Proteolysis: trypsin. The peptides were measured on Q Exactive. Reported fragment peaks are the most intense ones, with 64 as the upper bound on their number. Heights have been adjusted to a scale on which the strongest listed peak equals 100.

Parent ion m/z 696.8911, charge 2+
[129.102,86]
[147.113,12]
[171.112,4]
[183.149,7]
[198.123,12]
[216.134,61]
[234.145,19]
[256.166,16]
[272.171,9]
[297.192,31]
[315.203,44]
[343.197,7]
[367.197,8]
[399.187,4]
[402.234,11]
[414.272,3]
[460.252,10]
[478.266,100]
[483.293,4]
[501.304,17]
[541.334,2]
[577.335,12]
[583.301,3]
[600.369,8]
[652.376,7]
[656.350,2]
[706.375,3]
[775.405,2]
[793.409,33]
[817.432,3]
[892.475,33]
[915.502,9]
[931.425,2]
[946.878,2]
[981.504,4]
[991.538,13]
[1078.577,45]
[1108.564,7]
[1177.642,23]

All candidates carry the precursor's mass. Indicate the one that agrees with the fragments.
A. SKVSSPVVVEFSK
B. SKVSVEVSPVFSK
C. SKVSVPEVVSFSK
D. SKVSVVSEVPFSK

It is D, SKVSVVSEVPFSK. Matched b and y ions: 9 for A, 11 for B, 10 for C and 15 for D.

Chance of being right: 99%
Matched peaks:
y1-H2O	129.102
y1	147.113
b2-H2O	198.123
b2	216.134
y2	234.145
b3-H2O	297.192
b3	315.203
b4	402.234
internal KVSV	414.272
y4-H2O	460.252
y4	478.266
b5-H2O	483.293
b5	501.304
y5	577.335
b6	600.369
y6	706.375
y7-H2O	775.405
y7	793.409
y8	892.475
y9	991.538
y10	1078.577
y11	1177.642